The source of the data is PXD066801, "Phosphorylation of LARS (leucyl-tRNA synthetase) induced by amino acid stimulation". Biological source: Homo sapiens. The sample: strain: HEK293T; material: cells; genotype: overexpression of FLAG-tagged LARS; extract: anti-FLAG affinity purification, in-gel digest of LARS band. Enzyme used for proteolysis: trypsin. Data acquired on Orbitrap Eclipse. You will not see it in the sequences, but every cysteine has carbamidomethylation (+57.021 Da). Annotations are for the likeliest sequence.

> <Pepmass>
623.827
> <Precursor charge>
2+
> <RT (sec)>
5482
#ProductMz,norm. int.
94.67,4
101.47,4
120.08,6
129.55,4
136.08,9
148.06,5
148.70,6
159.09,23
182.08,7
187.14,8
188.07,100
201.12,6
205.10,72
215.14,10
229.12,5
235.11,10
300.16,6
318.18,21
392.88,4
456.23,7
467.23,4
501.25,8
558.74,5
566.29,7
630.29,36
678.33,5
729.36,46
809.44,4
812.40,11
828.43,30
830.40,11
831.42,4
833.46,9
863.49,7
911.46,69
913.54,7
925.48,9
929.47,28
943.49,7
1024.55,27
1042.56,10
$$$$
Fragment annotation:
205.10	y1
318.18	y2
501.25	b4
630.29	b5
729.36	b6
828.43	b7
929.47	b8
1042.56	b9
911.46	b8-H2O
456.23	b8-H2O^2
1024.55	b9-H2O
187.14	internal TL-CO
201.12	internal VT
215.14	internal TL
229.12	internal EV
467.23	internal THEV
136.08	imm Y
159.09	imm W
Ranking:
1. VYTHEVVTLW [confident, 99%]
Mods: none
Elemental formula: C60H87N13O16
Cleavages seen: 6 of 9
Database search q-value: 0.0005
From protein: Cyclin-dependent kinase 1 (CDK1, P06493)
Precursor neutral mass: 1245.639 Da
Termini: one end was not made by the enzyme